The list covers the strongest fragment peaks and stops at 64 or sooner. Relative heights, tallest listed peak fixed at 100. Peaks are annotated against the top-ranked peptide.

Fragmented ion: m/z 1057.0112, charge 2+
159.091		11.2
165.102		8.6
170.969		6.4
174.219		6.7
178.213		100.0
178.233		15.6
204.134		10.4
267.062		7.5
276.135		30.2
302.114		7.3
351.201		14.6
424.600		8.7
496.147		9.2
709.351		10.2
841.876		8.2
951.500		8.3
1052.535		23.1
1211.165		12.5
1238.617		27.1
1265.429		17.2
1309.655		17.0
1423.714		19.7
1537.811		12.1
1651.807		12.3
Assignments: 204.134 is y2, 351.201 is y3, 709.351 is y7, 951.500 is y8, 1052.535 is y9, 1238.617 is y10, 1309.655 is y11, 1423.714 is y12, 1651.807 is y14, 276.135 is b2, 302.114 is internal WD, 159.091 is W immonium
Interpretation: FQWDLNAWTK(gg)SAEAFGK
Match confidence: 0.99
Calculated mass: 2112.0065 Da
Precursor mass error: +0.6 ppm
Explained intensity: 47%
Protein's organism: Homo sapiens
Neutral mass: 2112.008 Da

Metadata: Organism(s): Homo sapiens. Recorded for this sample: strain: HEK293T; material: cells; genotype: mysterin wild type overexpression; extract: K-ε-GG ubiquitin remnant peptide enrichment. The enzyme used for digestion was trypsin. Instrument: Orbitrap Fusion Lumos, HCD.